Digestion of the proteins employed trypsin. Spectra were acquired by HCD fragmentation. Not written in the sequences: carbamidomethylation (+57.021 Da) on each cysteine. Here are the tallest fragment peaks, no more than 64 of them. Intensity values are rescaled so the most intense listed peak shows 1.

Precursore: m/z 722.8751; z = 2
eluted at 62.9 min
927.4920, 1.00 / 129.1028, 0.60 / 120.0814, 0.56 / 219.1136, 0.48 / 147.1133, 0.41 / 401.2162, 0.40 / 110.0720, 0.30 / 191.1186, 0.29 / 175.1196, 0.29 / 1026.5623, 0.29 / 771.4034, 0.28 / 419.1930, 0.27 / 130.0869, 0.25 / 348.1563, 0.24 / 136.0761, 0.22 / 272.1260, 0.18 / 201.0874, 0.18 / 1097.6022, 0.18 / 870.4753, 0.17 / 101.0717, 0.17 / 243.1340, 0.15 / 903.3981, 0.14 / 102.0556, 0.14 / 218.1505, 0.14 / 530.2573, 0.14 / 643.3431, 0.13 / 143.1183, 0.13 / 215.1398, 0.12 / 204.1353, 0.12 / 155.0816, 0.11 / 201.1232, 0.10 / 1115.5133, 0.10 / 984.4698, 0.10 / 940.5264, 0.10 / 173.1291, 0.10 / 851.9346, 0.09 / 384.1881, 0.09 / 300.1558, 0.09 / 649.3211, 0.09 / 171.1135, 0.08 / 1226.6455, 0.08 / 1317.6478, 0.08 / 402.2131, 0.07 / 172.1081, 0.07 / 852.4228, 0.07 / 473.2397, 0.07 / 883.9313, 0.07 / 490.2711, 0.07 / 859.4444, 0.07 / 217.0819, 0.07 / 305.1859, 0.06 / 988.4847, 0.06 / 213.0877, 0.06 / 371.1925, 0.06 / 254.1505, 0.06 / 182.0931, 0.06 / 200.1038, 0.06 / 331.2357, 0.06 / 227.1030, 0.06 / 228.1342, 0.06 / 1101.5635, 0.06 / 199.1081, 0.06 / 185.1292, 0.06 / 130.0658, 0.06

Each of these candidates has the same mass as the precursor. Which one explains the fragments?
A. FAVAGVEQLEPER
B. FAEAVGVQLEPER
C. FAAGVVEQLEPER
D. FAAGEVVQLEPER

(B)
Looking at matched b and y ions, we get 7 for A, 13 for B, 7 for C and 8 for D.

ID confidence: 99%
Fragment assignments:
  927.4920 y8
  120.0814 Imm-F
  219.1136 b2
  401.2162 y3
  191.1186 a2
  175.1196 y1
  1026.5623 y9
  771.4034 y6
  419.1930 b4
  348.1563 b3
  272.1260 internal AEA
  201.0874 internal AE
  1097.6022 y10
  870.4753 y7
  101.0717 Imm-Q
  243.1340 internal LE
  102.0556 Imm-E
  530.2573 y4
  643.3431 y5
  143.1183 internal AV-CO
  215.1398 internal LE-CO
  384.1881 y3-NH3
  300.1558 internal EAV
  171.1135 internal AV
  1226.6455 y11
  371.1925 internal QLE
  227.1030 internal EP
  228.1342 internal VQ
  199.1081 internal EP-CO